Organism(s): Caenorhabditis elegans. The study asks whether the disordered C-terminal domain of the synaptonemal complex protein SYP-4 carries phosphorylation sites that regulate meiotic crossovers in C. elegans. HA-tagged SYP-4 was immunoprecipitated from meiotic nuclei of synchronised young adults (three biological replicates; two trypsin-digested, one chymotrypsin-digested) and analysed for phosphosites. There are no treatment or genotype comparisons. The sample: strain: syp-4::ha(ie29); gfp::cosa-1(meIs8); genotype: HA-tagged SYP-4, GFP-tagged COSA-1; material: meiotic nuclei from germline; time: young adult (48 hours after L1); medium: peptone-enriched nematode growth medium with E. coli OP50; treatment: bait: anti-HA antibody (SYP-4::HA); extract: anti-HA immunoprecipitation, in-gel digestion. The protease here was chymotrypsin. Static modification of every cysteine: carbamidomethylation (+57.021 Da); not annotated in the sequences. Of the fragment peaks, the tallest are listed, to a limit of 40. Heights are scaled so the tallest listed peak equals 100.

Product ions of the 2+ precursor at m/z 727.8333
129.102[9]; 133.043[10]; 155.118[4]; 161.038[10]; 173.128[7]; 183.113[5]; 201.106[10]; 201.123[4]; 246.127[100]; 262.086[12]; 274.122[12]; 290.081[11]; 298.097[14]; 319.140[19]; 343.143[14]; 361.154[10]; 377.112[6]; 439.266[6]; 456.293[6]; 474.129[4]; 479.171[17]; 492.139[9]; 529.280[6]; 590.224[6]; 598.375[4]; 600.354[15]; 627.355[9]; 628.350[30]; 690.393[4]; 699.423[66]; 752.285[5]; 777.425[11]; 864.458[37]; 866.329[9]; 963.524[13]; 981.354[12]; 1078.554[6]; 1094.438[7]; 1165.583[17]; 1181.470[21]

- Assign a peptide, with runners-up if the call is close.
  CESDVSSSFPALR
Confidence: 0.99

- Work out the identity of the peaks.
  a_1 133.043 | a_2 262.086 | b_2 290.081 | b_3 377.112 | y_4-NH3 439.266 | y_4 456.293 | b_4-H2O 474.129 | b_4 492.139 | y_6 690.393 | y_7 777.425 | y_8 864.458 | y_9 963.524 | b_9-H2O 981.354 | y_10 1078.554 | y_11 1165.583

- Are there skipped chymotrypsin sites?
  1 missed: after L12.

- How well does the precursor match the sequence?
  The m/z calculates to 727.8326, so the error is +0.9 ppm.